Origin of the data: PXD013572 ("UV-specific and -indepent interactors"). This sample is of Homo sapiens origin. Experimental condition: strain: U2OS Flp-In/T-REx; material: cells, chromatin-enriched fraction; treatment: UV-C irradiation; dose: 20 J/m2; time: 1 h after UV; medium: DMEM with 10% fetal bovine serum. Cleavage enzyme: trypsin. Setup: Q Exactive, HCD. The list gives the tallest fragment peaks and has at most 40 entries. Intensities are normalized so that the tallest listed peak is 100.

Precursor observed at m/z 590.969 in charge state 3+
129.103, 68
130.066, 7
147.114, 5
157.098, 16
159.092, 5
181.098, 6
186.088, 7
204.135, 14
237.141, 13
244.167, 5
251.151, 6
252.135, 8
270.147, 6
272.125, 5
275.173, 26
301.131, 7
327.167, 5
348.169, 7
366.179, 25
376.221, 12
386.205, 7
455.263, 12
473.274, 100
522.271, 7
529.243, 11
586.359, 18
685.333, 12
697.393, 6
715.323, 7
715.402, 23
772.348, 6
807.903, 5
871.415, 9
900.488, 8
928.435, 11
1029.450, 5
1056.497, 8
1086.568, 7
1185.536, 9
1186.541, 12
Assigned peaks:
147.114	y1
204.135	y2
275.173	y3
376.221	y4
473.274	y5
237.141	y5^2+
586.359	y6
715.402	y7
900.488	y9
1086.568	y10
807.903	y14^2+
157.098	b2
272.125	b3
522.271	b5
685.333	b6
871.415	b7
928.435	b8
1056.497	b9
1185.536	b10
455.263	y5-H2O
697.393	y7-H2O
129.103	a2
186.088	GQ internal
251.151	LH internal
252.135	PTA-H2O internal
270.147	PTA internal
301.131	HY internal
327.167	PTAG internal
366.179	DLH internal
529.243	DLHY internal
159.092	imm. W
1186.541	b10 isotope
Putative peptide: GVDLHYWGQELPTAGK
Estimated confidence: very high
Explained intensity: 91%; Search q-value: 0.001; Species: Homo sapiens; Precursor neutral mass: 1769.885 Da; Residues whose order the peaks leave open: G1-V2, L4-H5